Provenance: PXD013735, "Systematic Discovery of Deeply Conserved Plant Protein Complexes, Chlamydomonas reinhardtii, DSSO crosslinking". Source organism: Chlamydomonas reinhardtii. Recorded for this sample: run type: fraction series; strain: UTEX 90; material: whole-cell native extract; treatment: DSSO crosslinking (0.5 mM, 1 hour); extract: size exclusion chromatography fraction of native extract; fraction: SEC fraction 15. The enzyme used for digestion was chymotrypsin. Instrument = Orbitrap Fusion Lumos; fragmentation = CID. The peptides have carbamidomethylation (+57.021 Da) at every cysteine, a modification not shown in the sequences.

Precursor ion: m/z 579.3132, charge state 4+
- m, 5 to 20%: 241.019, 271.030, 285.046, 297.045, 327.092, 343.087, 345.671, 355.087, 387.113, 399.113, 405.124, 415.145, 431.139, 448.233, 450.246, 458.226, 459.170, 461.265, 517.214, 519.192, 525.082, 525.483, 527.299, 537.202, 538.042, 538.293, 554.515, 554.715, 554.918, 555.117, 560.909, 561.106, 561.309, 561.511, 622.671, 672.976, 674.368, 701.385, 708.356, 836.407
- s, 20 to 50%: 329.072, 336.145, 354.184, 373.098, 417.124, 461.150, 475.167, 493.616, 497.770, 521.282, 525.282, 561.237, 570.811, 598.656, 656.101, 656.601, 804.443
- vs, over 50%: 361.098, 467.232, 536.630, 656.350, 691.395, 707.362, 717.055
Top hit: ADNEKLRKIAELPEWARGAF
Probability: 90%
Runners-up: none
Modified residues: none
Formula: C104H164N30O30
Calculated mass: 2313.2230 Da
Matched intensity: 41%
Backbone bonds with an ion: 7 of 19
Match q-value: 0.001
Taxon: Chlamydomonas reinhardtii
Observed mass: 2313.224 Da
Fragment annotation: 450.246 [y4]; 521.282 [y5]; 707.362 [y6]; 354.184 [y6^2]; 836.407 [y7]; 467.232 [y8^2]; 691.395 [b12^2]; 461.265 [b12^3]; 493.616 [b13^3]; 804.443 [b14^2]; 536.630 [b14^3]; 598.656 [b15^3]; 674.368 [b17^3]; 717.055 [b19^3]; 345.671 [y6-NH3^2]; 458.226 [y8-H2O^2]